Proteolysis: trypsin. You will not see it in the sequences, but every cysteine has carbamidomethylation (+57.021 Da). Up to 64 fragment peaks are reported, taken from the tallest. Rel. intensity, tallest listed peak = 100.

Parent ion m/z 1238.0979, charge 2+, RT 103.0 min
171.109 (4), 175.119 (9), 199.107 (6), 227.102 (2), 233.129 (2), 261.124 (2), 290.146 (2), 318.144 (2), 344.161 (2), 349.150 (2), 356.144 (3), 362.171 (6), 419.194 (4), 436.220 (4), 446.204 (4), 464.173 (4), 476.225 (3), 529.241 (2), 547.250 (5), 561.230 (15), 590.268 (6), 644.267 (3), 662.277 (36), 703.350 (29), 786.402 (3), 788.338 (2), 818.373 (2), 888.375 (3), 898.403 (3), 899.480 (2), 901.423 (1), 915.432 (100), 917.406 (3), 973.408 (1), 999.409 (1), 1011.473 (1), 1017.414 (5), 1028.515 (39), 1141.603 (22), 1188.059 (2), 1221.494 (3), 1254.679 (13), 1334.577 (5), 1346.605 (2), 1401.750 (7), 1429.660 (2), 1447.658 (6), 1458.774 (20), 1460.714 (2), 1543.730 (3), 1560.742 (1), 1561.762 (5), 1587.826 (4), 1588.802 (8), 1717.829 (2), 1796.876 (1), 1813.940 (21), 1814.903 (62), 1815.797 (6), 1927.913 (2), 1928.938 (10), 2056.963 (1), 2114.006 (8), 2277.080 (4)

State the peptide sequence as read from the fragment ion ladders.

Taking the precursor at m/z 1238.0979 with its charge of 2+, we get a neutral mass of 2474.181 Da.

y series (read from the C-terminus; start 19.018, water plus a proton):
y1 175.119: +156.101 = R
y2 290.146: +115.027 = D
y3 476.225: +186.079 = W
y4 590.268: +114.043 = N
y5 703.350: +113.082 = L/I
y6 818.373: +115.023 = D
y7 915.432: +97.059 = P
y8 1028.515: +113.083 = L/I
y9 1141.603: +113.088 = L/I
y10 1254.679: +113.076 = L/I
y11 1401.750: +147.071 = F
y12 1458.774: +57.024 = G
y13 1587.826: +129.052 = E
y 1928.938: +341.112 = an unresolved gap
y 2114.006: +185.068 = a gap, perhaps A + N, or G + Q
y 2277.080: +163.074 = Y
End of the y ladder to MH+: 198.11 = a gap, perhaps P + T

Here is the b series, read from the N-terminus and starting from a proton (1.007):
b2 199.107: +198.100 = a gap, perhaps P + T
b3 362.171: +163.064 = Y
b4 419.194: +57.023 = G
b5 547.250: +128.056 = Q
b6 662.277: +115.027 = D
b8 888.375: +226.098 = a gap, perhaps E + P
b9 1017.414: +129.039 = E
b11 1221.494: +204.080 = a gap, perhaps F + G
b12 1334.577: +113.083 = L/I
b13 1447.658: +113.081 = L/I
b14 1560.742: +113.084 = L/I

The steps fix [198.100 Da]YGQD[226.098 Da]EGFLLLPDLNWDR, where a mass stands for residues that they leave open. L is written for L/I.

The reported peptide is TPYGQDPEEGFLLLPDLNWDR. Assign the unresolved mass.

The gap of 198.100 is TP, calculated 198.100.
The gap of 226.098 is PE, calculated 226.095.
Calculated mass 2474.175 Da; observed 2474.181 Da.

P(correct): 99%
Fragment ions: y1 (175.119); b2 (199.107); internal PE (227.102); internal PY-CO (233.129); internal PY (261.124); y2 (290.146); internal PYG (318.144); b3-H2O (344.161); internal YGQ (349.150); internal PEE (356.144); b3 (362.171); b4 (419.194); internal PYGQ (446.204); internal YGQD (464.173); y3 (476.225); b5-H2O (529.241); b5 (547.250); internal PYGQD (561.230); y4 (590.268); b6-H2O (644.267); b6 (662.277); y5 (703.350); y6 (818.373); b8 (888.375); y7-NH3 (898.403); y7 (915.432); b9-H2O (999.409); b9 (1017.414); y8 (1028.515); y9 (1141.603); b11 (1221.494); y10 (1254.679); b12 (1334.577); y11 (1401.750); b13-H2O (1429.660); b13 (1447.658); y12 (1458.774); b14-NH3 (1543.730); b14 (1560.742); y13 (1587.826); y15-NH3 (1796.876); y16 (1928.938); y18 (2114.006); y19 (2277.080)